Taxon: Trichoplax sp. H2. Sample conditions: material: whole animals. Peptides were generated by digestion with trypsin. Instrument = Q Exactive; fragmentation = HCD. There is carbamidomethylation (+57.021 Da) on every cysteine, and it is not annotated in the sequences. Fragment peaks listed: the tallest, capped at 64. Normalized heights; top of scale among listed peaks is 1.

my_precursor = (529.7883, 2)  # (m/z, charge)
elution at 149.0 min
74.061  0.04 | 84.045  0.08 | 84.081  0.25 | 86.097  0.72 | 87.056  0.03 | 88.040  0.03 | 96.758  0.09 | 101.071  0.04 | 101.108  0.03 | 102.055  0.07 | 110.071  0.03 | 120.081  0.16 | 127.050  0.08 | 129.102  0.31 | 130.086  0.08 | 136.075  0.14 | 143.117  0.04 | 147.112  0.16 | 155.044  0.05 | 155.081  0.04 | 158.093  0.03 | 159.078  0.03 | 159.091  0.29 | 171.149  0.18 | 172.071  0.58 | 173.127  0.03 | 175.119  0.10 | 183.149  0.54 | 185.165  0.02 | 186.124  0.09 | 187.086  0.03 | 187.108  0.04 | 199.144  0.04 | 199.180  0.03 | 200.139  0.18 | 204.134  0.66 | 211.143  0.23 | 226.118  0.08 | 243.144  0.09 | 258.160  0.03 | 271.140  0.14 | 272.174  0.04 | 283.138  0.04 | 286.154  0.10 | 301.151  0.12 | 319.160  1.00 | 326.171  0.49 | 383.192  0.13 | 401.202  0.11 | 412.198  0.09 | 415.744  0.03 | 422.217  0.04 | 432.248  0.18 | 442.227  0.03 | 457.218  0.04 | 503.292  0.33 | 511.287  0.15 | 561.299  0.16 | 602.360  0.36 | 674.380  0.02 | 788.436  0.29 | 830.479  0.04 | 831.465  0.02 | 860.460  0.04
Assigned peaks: y1 +R (175.119) | y5 (503.292) | y6 +V (602.360) | y7 +W (788.436) | b2 +GN (172.071) | b3 +V (271.140) | b4 +W (457.218) | y1-NH3 (158.093) | b2-NH3 (155.044) | a3 (243.144) | Imm-N (87.056) | Imm-W (159.091)
Candidates, best first:
1) GNVWVAAVSR [secure]
Mods: none
Molecular formula: C47H75N15O13
Mass error: -4.6 ppm
Explained intensity: 24%
Cleavages seen: 5 of 9
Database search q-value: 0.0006
Protein match: MHD domain-containing protein (TRIADDRAFT_64000, B3RZ74)
Residues whose order the peaks leave open: G1-N2, A6-S9